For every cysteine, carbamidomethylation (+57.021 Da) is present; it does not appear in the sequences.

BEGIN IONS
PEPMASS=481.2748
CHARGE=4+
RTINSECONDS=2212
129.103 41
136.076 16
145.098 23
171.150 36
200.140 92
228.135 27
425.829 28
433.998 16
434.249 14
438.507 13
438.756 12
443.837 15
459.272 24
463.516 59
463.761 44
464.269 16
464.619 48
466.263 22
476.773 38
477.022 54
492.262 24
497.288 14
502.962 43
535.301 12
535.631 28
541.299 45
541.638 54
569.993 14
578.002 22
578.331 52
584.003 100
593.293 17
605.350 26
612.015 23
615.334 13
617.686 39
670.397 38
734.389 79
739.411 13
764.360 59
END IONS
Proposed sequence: ATKDDYYRRPLRVLR
Posterior probability: 0.90
Lower-ranked matches: none close
Chemical formula: C85H140N28O23 | Theoretical neutral mass: 1921.0646 Da | Matched intensity: 38% | Backbone bonds with an ion: 5 of 14 | From protein: Cystatin-SN (CST1, P01037) | Protein positions: 58-72 | Taxon: Homo sapiens | Order not shown by the fragments: Y6-R15
Marked peaks:
imm(Y): 136.08
a_2: 145.10
y_14++++: 463.52
y_10+++: 464.62
prec-H2O++++: 476.77
prec-NH3++++: 477.02
y_11+++: 502.96
y_12+++: 541.30
y_12+++ isotope: 541.64
y_13+++: 584.00
y_14+++: 617.69

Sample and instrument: The biological source of the sample is Homo sapiens. The proteins had been digested by trypsin. Which fragmentation method? HCD.